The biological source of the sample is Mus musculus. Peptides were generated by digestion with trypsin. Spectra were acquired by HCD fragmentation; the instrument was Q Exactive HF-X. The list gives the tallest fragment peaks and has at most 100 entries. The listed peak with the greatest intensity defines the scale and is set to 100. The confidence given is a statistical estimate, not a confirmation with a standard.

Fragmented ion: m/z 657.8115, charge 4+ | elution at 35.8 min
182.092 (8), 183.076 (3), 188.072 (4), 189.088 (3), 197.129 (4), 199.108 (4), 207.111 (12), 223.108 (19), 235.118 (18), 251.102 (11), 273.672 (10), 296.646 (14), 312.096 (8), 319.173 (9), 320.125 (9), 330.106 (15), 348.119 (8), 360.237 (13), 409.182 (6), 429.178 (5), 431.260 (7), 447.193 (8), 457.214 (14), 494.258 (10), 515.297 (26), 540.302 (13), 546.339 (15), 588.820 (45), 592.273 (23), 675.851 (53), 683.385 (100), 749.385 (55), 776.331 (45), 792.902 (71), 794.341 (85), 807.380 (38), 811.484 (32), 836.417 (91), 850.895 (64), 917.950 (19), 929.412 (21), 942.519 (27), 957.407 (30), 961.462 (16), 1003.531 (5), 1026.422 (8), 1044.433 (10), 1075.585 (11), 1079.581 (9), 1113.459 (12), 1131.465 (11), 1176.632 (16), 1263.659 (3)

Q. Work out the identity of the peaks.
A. 319.173 is y3 | 515.297 is y5 | 683.385 is y7 | 811.484 is y8 | 942.519 is y9 | 1079.581 is y10 | 1176.632 is y11 | 588.820 is y11^2 | 1263.659 is y12 | 675.851 is y13^2 | 749.385 is y14^2 | 792.902 is y15^2 | 836.417 is y16^2 | 917.950 is y17^2 | 961.462 is y18^2 | 457.214 is b4 | 794.341 is b7 | 957.407 is b8 | 1044.433 is b9 | 1131.465 is b10 | 776.331 is b7-H2O | 1026.422 is b9-H2O | 1113.459 is b10-H2O | 929.412 is a8 | 197.129 is int(PV) | 223.108 is int(YS-CO) | 235.118 is int(PH) | 251.102 is int(YS) | 409.182 is int(SSPH) | 494.258 is int(PHMK)

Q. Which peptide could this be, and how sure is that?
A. GRENYSSYSSFSSPHMKPAPVGSR
Reliability: confident, 99%

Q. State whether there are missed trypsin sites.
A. Cleavage was missed after R2, for a total of 1.